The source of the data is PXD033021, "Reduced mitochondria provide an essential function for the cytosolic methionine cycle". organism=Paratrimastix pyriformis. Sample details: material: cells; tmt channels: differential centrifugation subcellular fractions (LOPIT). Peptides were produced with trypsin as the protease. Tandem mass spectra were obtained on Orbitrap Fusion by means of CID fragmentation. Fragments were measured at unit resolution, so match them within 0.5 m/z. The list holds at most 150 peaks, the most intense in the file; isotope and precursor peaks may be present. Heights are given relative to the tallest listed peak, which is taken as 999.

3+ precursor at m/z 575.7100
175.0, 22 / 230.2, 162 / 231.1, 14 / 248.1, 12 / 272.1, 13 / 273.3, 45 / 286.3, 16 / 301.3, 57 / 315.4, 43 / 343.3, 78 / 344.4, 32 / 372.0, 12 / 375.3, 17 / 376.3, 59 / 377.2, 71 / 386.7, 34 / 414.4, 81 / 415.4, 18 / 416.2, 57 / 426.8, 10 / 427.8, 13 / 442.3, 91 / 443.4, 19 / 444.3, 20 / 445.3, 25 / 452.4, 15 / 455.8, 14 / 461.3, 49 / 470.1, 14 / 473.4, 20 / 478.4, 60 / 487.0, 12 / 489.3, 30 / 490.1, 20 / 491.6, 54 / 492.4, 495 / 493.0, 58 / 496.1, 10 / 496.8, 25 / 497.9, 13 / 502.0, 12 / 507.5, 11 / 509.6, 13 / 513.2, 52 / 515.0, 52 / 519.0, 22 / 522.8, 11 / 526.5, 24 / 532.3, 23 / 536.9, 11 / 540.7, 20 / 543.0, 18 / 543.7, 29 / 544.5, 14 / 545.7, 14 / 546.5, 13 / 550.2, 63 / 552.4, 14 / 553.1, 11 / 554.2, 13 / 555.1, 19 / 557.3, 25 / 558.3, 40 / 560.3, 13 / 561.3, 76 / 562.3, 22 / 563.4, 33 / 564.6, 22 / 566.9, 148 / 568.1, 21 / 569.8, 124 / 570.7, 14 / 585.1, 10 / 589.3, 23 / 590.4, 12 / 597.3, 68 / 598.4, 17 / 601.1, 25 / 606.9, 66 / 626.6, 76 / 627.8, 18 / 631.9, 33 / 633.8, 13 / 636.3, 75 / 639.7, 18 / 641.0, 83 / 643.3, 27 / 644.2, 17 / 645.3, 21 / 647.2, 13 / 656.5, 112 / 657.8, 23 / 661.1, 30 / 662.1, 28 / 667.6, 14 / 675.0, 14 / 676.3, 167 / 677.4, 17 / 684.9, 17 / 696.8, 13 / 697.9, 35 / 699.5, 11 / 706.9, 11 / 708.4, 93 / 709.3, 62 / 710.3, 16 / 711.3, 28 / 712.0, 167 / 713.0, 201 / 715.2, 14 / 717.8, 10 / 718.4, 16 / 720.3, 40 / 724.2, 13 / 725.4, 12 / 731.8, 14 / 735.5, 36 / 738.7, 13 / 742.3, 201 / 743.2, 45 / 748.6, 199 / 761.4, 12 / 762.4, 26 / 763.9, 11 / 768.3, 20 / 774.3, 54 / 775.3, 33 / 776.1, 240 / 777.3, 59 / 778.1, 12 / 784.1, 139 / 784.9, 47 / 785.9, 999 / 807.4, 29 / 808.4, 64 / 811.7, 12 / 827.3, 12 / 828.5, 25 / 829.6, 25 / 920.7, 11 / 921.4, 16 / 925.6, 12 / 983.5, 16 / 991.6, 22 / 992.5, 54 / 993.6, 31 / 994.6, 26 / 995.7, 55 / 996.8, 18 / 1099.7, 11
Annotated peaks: a1 (273.3), b1 (301.3), b2 (414.4), b2 isotope (415.4), y4 (445.3), b5++ (492.4), y5 (532.3), parent-H2O+++ (569.8), b4 (626.6), b8++ (641.0), y6 (645.3), y10++ (656.5), b9++ (676.3), b10++ (712.0), y11++ (713.0), y7 (742.3), y7 isotope (743.2), b11++ (776.1)
Peptide: [+229.1629]-ALVLK[+229.1629]PLSAAQR
Confidence in the match: 99%
Chemical formula: C73[13C]8H143N19[15N]2O19
Theoretical neutral mass: 1724.1078 Da
Precursor error: +0.2 ppm
Share of listed intensity explained: 30%
Observed mass: 1724.108 Da
Termini: one end was not made by the enzyme
Order taken from the database: V3-L4